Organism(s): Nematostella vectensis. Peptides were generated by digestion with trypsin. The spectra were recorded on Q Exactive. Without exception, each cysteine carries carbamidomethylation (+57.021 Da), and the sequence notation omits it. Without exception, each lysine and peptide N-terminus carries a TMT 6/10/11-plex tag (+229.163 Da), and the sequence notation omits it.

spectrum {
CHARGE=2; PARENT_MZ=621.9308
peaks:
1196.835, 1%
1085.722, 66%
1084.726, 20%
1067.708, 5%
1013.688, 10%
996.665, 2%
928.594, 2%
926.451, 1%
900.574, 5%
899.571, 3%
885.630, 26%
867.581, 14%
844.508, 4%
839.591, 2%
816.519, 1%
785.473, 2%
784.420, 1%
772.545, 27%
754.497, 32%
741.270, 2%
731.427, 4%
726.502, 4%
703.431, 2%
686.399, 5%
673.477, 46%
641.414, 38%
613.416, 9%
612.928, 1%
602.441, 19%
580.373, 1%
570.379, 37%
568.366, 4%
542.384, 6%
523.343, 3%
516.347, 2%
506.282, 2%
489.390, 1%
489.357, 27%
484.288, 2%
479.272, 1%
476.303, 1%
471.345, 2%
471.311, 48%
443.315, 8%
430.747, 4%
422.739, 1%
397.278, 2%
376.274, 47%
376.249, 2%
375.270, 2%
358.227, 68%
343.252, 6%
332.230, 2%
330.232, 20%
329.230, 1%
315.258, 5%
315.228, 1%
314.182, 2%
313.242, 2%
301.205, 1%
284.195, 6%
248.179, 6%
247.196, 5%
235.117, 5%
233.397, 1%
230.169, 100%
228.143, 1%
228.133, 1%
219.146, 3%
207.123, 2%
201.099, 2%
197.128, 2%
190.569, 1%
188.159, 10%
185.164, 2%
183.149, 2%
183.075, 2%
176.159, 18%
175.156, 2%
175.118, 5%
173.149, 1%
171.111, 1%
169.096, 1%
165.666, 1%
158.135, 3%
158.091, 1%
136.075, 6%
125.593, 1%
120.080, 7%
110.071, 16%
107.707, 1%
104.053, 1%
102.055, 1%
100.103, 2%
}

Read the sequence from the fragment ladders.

Taking the precursor at m/z 621.9308 with its charge of 2+, we get a neutral mass of 1241.847 Da.

y series | from C-terminus | start H2O + H+ (19.018):
y1 376.274: +357.256 = K(+229.16)
y2 489.357: +113.083 = L/I
y3 602.441: +113.084 = L/I
y4 673.477: +71.036 = A
y5 772.545: +99.068 = V
y6 885.630: +113.085 = L/I
Intact peptide (MH+) less the final y ion: 357.22 = Q with the terminal +229.16

b series read N-terminus first; origin at a proton (1.007):
b1 358.227: +357.220 = Q with the terminal +229.16
b2 471.311: +113.084 = L/I
b3 570.379: +99.068 = V
b4 641.414: +71.035 = A
b5 754.497: +113.083 = L/I
b6 867.581: +113.084 = L/I
Difference between MH+ less water and the last b ion: 357.26 = K(+229.16)

Assigned peptide QLVALLK, theoretical mass 1241.848 Da. Note that the steps do not separate L from I.

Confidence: firm
Explained peaks: 171.11: VA internal, 230.17: intact tag, 284.20: LVA internal, 330.23: a1, 358.23: b1, 376.27: y1, 397.28: LVAL internal, 443.32: y6++, 471.31: b2, 471.35: y2-H2O, 489.36: y2, 542.38: a3, 570.38: b3, 602.44: y3, 612.93: prec-H2O++, 613.42: prec-NH3++, 641.41: b4, 673.48: y4, 726.50: a5, 754.50: b5, 772.55: y5, 839.59: a6, 867.58: b6, 885.63: y6